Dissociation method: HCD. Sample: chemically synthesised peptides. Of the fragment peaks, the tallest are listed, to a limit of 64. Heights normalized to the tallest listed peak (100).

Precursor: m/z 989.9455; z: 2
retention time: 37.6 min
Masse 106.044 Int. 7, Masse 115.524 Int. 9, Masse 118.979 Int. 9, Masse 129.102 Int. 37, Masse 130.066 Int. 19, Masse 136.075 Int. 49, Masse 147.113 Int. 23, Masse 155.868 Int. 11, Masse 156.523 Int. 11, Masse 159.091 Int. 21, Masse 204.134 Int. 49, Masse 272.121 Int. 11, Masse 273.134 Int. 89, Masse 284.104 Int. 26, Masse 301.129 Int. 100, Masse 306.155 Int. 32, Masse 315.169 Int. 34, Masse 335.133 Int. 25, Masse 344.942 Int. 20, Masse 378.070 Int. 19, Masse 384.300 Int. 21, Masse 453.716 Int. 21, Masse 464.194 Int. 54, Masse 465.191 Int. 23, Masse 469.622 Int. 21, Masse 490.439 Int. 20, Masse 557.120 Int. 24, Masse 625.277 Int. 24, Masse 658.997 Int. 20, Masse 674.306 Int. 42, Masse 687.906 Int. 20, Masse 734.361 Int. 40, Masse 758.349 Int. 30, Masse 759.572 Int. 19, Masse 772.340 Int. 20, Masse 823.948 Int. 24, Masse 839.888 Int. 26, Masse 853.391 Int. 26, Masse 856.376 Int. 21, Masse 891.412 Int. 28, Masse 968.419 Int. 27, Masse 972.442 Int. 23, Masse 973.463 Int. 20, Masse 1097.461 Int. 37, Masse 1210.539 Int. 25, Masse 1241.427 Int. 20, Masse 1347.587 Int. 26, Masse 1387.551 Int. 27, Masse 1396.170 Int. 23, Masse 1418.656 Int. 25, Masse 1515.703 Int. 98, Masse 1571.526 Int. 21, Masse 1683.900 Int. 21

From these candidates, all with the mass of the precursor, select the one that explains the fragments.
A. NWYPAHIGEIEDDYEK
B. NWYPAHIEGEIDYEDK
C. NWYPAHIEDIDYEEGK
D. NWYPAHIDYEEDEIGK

C.

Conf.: almost certain
Fragment annotation: y1+ = 147.11, y2+ = 204.13, y5+ = 625.28, y7+ = 853.39, y8+ = 968.42, y9+ = 1097.46, y10+ = 1210.54, y11+ = 1347.59, y11++ = 674.31, y12+ = 1418.66, y13+ = 1515.70, y13++ = 758.35, y14++ = 839.89, b2+ = 301.13, b3+ = 464.19, y1-H2O+ = 129.10, y3-H2O+ = 315.17, b2-NH3+ = 284.10, a2+ = 273.13, internal PAH = 306.16, Y immonium = 136.08, W immonium = 159.09